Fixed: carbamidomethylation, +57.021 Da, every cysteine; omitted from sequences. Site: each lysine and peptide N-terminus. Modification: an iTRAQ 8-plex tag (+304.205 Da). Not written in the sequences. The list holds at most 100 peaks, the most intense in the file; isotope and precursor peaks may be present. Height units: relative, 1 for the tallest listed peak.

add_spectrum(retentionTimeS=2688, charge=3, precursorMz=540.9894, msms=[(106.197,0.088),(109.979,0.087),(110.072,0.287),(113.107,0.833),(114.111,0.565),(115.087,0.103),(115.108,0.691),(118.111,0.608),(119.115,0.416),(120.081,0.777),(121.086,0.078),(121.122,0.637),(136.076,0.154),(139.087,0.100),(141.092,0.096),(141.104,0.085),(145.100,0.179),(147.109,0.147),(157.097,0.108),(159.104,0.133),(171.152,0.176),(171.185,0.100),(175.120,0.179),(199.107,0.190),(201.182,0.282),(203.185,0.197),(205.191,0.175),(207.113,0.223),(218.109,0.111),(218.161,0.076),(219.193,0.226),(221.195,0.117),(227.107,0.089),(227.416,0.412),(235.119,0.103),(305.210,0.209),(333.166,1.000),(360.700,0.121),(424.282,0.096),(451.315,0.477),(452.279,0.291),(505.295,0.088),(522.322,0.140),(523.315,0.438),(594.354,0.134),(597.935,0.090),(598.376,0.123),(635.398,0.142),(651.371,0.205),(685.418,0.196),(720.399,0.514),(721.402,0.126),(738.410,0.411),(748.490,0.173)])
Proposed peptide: FAAGSVVSFK, almost certain, 99%
Formula: C62[13C]14H121N17[15N]2O19
Monoisotopic mass: 1619.9497 Da
Intensity explained: 51%
Measured neutral mass: 1619.946 Da
Residues whose order the peaks leave open: none
Fragment annotation: 451.32 is y_1, 598.38 is y_2, 685.42 is y_3, 452.28 is b_1, 523.32 is b_2, 594.35 is b_3, 651.37 is b_4, 738.41 is b_5, 505.30 is y_7-H2O++, 720.40 is b_5-H2O, 424.28 is a_1, 305.21 is cleaved tag, 113.11 is reporter ion, 114.11 is reporter ion, 115.11 is reporter ion, 118.11 is reporter ion, 119.12 is reporter ion, 121.12 is reporter ion, 721.40 is b_5-H2O M+1

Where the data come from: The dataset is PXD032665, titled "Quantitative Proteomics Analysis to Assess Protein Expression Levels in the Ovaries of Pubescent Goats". The sample analysed here came from Capra hircus. Sample details: strain: Anhui white goat; material: ovary; itraq mix: prepubertal and pubertal ovaries. The proteins were cleaved with trypsin. Tandem mass spectra were obtained on Q Exactive HF.